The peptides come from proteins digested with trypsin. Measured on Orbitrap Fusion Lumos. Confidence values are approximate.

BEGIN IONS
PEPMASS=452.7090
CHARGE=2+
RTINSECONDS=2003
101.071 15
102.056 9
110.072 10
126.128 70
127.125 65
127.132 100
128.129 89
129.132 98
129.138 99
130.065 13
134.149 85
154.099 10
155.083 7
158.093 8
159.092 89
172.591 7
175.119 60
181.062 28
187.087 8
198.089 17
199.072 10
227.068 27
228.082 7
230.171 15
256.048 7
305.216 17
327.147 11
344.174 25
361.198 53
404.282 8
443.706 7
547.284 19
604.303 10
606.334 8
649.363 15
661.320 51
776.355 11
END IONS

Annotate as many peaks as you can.
m/z 175.119: y1
m/z 361.198: y2
m/z 547.284: y3
m/z 604.303: y4
m/z 661.320: y5
m/z 776.355: y6
m/z 158.093: y1-NH3
m/z 344.174: y2-NH3
m/z 227.068: b2-NH3
m/z 101.071: a1
m/z 443.706: precursor-H2O++
m/z 159.092: imm(W)

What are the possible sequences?
QDGGWWR
ID confidence: 0.99

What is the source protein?
1-phosphatidylinositol 4,5-bisphosphate phosphodiesterase gamma-1 (Plcg1, Q62077), residues 824 to 830.

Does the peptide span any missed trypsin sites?
No.